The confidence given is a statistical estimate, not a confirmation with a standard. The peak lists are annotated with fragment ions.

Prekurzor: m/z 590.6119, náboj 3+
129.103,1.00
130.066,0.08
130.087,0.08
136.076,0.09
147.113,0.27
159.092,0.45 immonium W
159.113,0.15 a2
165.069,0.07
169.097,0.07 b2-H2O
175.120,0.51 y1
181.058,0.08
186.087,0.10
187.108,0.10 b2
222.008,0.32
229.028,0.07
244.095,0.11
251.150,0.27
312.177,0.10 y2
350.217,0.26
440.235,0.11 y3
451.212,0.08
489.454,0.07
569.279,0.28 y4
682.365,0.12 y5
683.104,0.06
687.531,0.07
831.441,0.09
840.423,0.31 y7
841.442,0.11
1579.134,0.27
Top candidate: VSQGWNEEGTLEQHR 0.99
Modified residues: none
Chemical formula: C74H112N24O27
Calculated mass: 1768.8129 Da
Precursor mass error: +0.6 ppm
Intensity explained: 38%
Cleavages seen: 7 of 14
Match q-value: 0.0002
Order taken from the database: V1-S2, Q3-E8, G9-T10

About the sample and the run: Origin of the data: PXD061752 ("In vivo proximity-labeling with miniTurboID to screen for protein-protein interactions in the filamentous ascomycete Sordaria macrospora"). Organism(s): Sordaria macrospora. Sample details: material: mycelium, biotin affinity-enriched proteins; medium: Biomalt maize medium. enzyme=trypsin. The mass spectrometer used for acquisition was Q Exactive HF. Fragments with a clear isotope pattern were recalculated as singly charged ions.